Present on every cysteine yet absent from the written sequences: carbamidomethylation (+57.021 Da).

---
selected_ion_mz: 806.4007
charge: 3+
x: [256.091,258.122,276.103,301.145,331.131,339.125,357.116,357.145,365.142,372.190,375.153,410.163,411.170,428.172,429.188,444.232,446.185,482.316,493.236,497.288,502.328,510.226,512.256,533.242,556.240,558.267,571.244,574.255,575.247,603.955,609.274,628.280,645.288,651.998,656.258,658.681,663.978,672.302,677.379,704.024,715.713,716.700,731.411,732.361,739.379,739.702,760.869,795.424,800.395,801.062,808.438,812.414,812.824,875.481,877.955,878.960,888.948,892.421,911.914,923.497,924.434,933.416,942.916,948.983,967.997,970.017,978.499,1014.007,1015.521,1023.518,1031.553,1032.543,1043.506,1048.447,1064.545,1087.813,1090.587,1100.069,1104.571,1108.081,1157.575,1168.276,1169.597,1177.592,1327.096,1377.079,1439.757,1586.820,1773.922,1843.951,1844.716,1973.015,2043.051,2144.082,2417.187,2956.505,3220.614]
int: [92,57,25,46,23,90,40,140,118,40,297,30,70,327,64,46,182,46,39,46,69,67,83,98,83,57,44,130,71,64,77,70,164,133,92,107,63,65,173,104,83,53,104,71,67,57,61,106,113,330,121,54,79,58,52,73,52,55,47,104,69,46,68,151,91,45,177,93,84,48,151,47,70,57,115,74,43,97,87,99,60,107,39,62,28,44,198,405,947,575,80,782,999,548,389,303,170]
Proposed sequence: DSATAQAWFSAIHSNVNDLLTR (very high, 99%)
Modified residues: none | Calculated monoisotopic mass: 2416.1771 Da | Intensity explained: 41% | Bond coverage: 11 of 21 | Protein: Beta-1-syntrophin (SNTB1, Q13884) | Residues: 282-303 | Residues whose order the peaks leave open: D1-S2, S10-H13, S14-V16, N17-D18, L19-R22
Labelled peaks:
  256.09 b3-H2O
  357.15 b4-H2O
  372.19 int ATAQ
  375.15 b4
  428.17 b5-H2O
  446.19 b5
  502.33 y4
  556.24 b6-H2O
  574.26 b6
  645.29 b7
  731.41 y6
  800.40 precursor-H2O+++
  877.96 y15-H2O++
  892.42 b17-NH3++
  1031.55 y9
  1048.45 b10-NH3
  1108.08 y20++
  1439.76 y13
  1586.82 y14
  1843.95 y16
  2043.05 y18
  2144.08 y19
  2417.19 precursor

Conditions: The biological source of the sample is Homo sapiens. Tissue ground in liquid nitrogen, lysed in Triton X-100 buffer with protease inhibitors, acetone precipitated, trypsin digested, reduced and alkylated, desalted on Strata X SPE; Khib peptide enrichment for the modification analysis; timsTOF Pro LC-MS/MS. The protein sample was treated with trypsin for digestion. These spectra were measured on timsTOF Pro. The software merged each recognised isotope cluster into one peak at charge 1.